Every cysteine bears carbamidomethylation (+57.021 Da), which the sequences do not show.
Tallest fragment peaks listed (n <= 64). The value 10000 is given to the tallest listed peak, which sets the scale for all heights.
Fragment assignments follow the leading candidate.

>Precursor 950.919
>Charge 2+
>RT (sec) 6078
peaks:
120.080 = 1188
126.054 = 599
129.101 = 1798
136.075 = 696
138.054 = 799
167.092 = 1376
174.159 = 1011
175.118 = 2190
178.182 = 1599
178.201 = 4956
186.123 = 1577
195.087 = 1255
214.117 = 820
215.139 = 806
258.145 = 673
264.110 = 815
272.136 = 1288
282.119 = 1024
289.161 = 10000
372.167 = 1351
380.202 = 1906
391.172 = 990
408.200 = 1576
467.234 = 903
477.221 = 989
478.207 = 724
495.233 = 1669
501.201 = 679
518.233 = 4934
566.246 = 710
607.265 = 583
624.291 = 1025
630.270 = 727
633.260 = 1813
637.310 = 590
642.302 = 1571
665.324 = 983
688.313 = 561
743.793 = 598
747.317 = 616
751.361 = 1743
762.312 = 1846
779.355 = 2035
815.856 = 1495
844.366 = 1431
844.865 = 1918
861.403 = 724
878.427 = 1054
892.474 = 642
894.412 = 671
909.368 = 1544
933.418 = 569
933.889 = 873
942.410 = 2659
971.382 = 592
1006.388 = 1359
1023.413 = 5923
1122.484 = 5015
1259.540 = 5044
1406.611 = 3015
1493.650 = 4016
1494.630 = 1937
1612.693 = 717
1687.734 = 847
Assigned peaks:
175.118  y1 +R
289.161  y2 +N
518.233  y4 +ND
633.260  y5 +D
762.312  y6 +E
909.368  y7 +F
1023.413  y8 +N
1122.484  y9 +V
1259.540  y10 +H
630.270  y10²⁺
1406.611  y11 +F
1493.650  y12 +S
747.317  y12²⁺
815.856  y13²⁺ +H
1687.734  y14 +G
844.366  y14²⁺
214.117  b2 +NV
408.200  b4 +GH
495.233  b5 +S
642.302  b6 +F
779.355  b7 +H
878.427  b8 +V
1612.693  b14
272.136  y2-NH3
501.201  y4-NH3
1006.388  y8-NH3
391.172  b4-NH3
477.221  b5-H2O
478.207  b5-NH3
624.291  b6-H2O
861.403  b8-NH3
186.123  a2
380.202  a4
467.234  a5
751.361  a7
942.410  precursor-NH3²⁺
167.092  internal-GH-CO
195.087  internal-GH
264.110  internal-GHS-H2O
282.119  internal-GHS
372.167  internal-HSF
120.080  Imm-F
844.865  y14²⁺ 13C
Best match: NVGHSFHVNFEDNDNR
Estimated probability: 0.99
Modified residues: none; Molecular formula: C80H113N27O28; Share of listed intensity explained: 79%; Backbone bonds with an ion: 13 of 15; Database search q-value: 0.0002; Protein match: Carbonic anhydrase 1 (CA1, P00915); Residues: 62-77; Taxon: Homo sapiens; Precursor neutral mass: 1899.823 Da; Termini: one end was not made by the enzyme; Order not fixed by the main ion series: N1-V2, N13-D14

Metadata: The sample was obtained from Homo sapiens. Cleavage enzyme: trypsin. The fragments were produced by HCD.